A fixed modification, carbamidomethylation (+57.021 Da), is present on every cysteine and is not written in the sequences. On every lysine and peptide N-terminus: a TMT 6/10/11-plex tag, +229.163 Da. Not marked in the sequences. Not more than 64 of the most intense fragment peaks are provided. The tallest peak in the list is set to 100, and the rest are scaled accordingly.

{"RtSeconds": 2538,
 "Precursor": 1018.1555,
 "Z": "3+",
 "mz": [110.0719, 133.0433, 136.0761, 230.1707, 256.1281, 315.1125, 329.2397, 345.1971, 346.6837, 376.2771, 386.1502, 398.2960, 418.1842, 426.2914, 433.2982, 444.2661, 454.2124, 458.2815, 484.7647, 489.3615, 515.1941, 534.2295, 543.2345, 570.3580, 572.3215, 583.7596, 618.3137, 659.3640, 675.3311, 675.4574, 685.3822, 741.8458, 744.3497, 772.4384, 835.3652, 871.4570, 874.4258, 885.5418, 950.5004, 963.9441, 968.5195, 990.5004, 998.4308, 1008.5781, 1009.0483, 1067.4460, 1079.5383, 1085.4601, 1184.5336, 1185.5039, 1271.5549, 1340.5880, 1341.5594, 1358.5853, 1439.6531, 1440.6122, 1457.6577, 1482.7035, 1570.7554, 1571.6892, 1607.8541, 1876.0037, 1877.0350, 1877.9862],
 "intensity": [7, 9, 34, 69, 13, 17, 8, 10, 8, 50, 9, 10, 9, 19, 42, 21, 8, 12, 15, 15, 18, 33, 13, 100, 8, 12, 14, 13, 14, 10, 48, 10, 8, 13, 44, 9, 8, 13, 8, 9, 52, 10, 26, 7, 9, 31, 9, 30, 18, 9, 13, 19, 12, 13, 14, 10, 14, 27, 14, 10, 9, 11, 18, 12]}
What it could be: {"DLCGCYSVSSVLPGCAEPWN[Deamidated]HGK": "secure, 99%"}
Mods: deamidation on N20
Calculated mass: 3051.4294 Da
Error: +5.0 ppm
Backbone bonds with an ion: 18 of 22
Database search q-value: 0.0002
Protein match: Immunoglobulin heavy constant alpha 1 (IGHA1, P01876)
Location: 178-200
Protein's organism: Homo sapiens
Precursor neutral mass: 3051.445 Da
Explained peaks: 110.0719 = imm. H, 133.0433 = imm. C(cam), 136.0761 = imm. Y, 230.1707 = intact tag, 315.1125 = internal PGC, 345.1971 = b1, 376.2771 = y1, 386.1502 = internal PGCA, 433.2982 = y2, 458.2815 = b2, 484.7647 = y6(2+), 515.1941 = internal PGCAE, 570.3580 = y3, 618.3137 = b3, 675.3311 = b4, 685.3822 = y4, 741.8458 = y11(2+), 835.3652 = b5, 871.4570 = y5, 968.5195 = y6, 998.4308 = b6, 1067.4460 = b7-H2O, 1079.5383 = y7-H2O, 1085.4601 = b7, 1184.5336 = b8, 1271.5549 = b9, 1340.5880 = b10-H2O, 1358.5853 = b10, 1439.6531 = b11-H2O, 1457.6577 = b11, 1482.7035 = y11, 1570.7554 = b12

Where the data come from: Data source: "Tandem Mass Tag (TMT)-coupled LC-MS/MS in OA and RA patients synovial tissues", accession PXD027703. The sample was obtained from Homo sapiens. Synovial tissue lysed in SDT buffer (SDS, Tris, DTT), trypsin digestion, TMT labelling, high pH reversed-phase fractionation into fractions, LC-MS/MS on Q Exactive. Conditions of this sample: run type: fraction series; material: synovial tissue; mixed groups: rheumatoid arthritis pools and osteoarthritis pools; extract: high pH reversed-phase peptide fraction. The digestion used trypsin. The peptide ions were fragmented by HCD; the mass spectrometer was Q Exactive.